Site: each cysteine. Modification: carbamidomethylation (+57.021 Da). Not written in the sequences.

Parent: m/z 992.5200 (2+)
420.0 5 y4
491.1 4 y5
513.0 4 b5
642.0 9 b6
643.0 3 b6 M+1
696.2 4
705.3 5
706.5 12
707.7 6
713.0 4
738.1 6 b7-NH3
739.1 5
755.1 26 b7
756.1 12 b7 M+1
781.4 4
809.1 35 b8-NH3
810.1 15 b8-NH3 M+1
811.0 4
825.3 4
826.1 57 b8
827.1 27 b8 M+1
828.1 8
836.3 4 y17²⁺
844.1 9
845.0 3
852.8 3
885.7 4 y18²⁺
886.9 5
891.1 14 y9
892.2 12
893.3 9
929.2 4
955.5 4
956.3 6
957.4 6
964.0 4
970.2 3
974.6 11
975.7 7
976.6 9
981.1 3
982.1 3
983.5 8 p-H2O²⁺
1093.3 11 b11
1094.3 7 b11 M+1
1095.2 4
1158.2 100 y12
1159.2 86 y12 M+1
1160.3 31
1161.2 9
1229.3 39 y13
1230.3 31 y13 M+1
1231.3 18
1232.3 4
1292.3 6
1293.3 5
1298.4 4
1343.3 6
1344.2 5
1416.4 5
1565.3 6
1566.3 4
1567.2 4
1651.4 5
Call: NVVEAEIAPGLGETLASGTR (confidence 99%)
Molecular formula: C84H142N24O31
Calculated mass: 1983.0273 Da
Error: -0.9 ppm
Intensity explained: 65%
Bond coverage: 9 of 19
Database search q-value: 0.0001
Precursor neutral mass: 1983.025 Da
Residues the ladder does not order: N1-V2, E4-A5, P9-L11, G12-L15, S17-R20

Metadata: The protease here was trypsin. Peptides were fragmented with CID. Fragment masses are of low resolution, good to about 0.5 m/z.